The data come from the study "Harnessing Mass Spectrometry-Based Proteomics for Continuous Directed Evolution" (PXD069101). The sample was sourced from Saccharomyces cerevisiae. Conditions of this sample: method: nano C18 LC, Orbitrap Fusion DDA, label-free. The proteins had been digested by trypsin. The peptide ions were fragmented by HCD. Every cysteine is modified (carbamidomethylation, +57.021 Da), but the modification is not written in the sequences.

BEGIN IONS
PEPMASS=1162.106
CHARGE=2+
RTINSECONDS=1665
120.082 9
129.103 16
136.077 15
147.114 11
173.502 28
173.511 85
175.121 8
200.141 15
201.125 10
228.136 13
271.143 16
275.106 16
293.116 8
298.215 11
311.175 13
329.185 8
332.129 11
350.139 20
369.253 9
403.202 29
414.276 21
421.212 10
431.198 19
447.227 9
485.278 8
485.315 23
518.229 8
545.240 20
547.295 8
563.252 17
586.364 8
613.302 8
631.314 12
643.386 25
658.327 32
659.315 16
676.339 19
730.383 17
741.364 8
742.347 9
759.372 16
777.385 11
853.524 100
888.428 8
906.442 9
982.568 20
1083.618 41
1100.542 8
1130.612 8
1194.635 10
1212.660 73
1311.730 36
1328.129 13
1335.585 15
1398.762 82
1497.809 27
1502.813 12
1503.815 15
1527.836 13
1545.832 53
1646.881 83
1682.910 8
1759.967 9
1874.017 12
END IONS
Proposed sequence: not identified
Observed mass: 2322.197 Da